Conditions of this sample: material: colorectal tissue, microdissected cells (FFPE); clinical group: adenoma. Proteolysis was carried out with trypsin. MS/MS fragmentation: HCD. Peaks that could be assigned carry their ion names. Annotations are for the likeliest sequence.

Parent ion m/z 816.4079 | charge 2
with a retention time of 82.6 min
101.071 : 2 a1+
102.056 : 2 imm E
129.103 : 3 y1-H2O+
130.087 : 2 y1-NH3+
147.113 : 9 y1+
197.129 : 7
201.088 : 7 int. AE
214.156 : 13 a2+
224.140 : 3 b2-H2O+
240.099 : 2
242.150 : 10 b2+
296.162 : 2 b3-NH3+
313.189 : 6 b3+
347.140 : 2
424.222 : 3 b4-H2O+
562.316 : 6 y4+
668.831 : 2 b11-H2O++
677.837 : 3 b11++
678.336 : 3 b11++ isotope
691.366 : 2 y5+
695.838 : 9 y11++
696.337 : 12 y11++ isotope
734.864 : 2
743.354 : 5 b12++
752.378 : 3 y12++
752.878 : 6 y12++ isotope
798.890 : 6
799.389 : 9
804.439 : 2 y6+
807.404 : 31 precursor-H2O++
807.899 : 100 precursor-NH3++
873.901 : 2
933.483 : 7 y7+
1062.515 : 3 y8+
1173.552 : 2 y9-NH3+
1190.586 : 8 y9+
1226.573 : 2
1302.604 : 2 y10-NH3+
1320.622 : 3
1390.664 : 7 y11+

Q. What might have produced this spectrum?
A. QLAEQEELERQMK
P(correct): 99%

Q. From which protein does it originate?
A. Switch-associated protein 70 (SWAP70, Q9UH65), residues 330 to 342.

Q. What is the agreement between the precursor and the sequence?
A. The calculated m/z equals 816.4065; accordingly, the error equals +1.7 ppm.